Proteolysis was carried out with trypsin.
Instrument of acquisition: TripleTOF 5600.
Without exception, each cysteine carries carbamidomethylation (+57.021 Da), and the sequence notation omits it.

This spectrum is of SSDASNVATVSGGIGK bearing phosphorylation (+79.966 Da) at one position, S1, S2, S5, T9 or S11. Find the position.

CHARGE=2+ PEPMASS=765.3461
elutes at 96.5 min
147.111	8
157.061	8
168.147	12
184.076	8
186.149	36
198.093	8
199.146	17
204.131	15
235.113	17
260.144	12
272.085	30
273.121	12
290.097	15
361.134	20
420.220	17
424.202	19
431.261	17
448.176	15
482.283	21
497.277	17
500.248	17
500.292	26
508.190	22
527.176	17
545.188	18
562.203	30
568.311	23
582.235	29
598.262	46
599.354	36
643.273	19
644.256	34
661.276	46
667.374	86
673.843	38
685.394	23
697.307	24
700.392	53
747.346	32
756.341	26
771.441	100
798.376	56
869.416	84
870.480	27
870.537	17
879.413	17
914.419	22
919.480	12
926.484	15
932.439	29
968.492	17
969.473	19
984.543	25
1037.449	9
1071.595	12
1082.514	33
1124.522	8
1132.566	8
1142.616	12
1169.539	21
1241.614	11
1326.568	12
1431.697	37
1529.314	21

Putting the modification on S11 matches y6 at 598.262 and b10 at 932.439; putting it on T9 does not. y6 at 598.262, y8 at 798.376 and y9 at 869.416 can be matched with the modification on S11, but not with it on S5. A fit to y6 at 598.262, y8 at 798.376 and y9 at 869.416 is obtained with S11 and not with S2. It sits on S11: SSDASNVATVS(ph)GGIGK.

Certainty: high
Fragment matches:
147.111 y1
157.061 b2-18
204.131 y2
272.085 b3-18
273.121 int ASN
290.097 b3
361.134 b4
431.261 y5
448.176 b5
500.292 y6-98
545.188 b6-17
562.203 b6
598.262 y6
599.354 y7-98
643.273 b7-18
644.256 b7-17
661.276 b7
700.392 y8-98
756.341 parent-18^2+
771.441 y9-98
798.376 y8
869.416 y9
914.419 b10-18
932.439 b10
968.492 y10
984.543 y11-98
1071.595 y12-98
1082.514 y11
1142.616 y13-98
1169.539 y12
1326.568 b14